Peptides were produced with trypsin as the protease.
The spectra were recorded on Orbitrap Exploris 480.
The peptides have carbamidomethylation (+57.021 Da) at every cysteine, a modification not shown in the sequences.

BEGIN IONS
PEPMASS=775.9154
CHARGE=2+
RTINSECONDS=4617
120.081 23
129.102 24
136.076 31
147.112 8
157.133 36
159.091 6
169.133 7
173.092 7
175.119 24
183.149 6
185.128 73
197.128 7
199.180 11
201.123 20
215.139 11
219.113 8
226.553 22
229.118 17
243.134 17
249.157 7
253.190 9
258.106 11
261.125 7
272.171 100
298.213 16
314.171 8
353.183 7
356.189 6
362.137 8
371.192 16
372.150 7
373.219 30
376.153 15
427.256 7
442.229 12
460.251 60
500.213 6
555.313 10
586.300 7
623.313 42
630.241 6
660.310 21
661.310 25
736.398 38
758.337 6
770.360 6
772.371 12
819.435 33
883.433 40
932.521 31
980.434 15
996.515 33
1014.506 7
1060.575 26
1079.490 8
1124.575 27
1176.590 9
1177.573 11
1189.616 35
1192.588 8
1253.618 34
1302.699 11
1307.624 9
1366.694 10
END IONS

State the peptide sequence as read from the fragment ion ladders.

For the precursor at m/z 775.9154 in charge state 2+, the neutral mass is 1549.816 Da.

y ladder from the C-terminus, baseline water + proton = 19.018:
y1 175.119: +156.101 = R
y3 373.219: +198.100 = tentatively P + T, order unknown
y4 460.251: +87.032 = S
y5 623.313: +163.062 = Y
y6 736.398: +113.085 = L/I
y7 883.433: +147.035 = M(+15.99)
y8 996.515: +113.082 = L/I
y9 1124.575: +128.060 = Q
y10 1253.618: +129.043 = E
y11 1366.694: +113.076 = L/I
What remains between the final y ion and the whole peptide (MH+)? 184.13 = tentatively A + L/I, order unknown

b ladder (N-terminus first), start = proton (1.007):
b2 185.128: +184.121 = tentatively A + L/I, order unknown
b3 298.213: +113.085 = L/I
b4 427.256: +129.043 = E
b5 555.313: +128.057 = Q

Combined: [gap 184.121]LEQLM(+15.99)LYS[gap 198.100]R. These steps give only the mass of each gap. Mass does not tell L from I, so L stands for either.

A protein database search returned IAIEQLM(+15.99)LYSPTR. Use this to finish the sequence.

IA weighs 184.121, for the gap of 184.121.
PT weighs 198.100, for the gap of 198.100.
Whole peptide: calculated 1549.817 Da, measured 1549.816.

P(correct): 99%
Explained peaks: Y immonium = 136.076, a2+ = 157.133, y1+ = 175.119, b2+ = 185.128, internal IE-CO = 215.139, internal IE = 243.134, internal LM(+15.99) = 261.125, b3+ = 298.213, internal AIE = 314.171, internal IEQ-H2O = 353.183, y3-NH3+ = 356.189, internal IEQ = 371.192, y3+ = 373.219, b4+ = 427.256, internal AIEQ = 442.229, y4+ = 460.251, b5+ = 555.313, y5+ = 623.313, y6+ = 736.398, y7-CH4SO+ = 819.435, y7+ = 883.433, y8-CH4SO+ = 932.521, y8+ = 996.515, y9-CH4SO+ = 1060.575, y9+ = 1124.575, y10-CH4SO+ = 1189.616, y10+ = 1253.618, y11-CH4SO+ = 1302.699, y11+ = 1366.694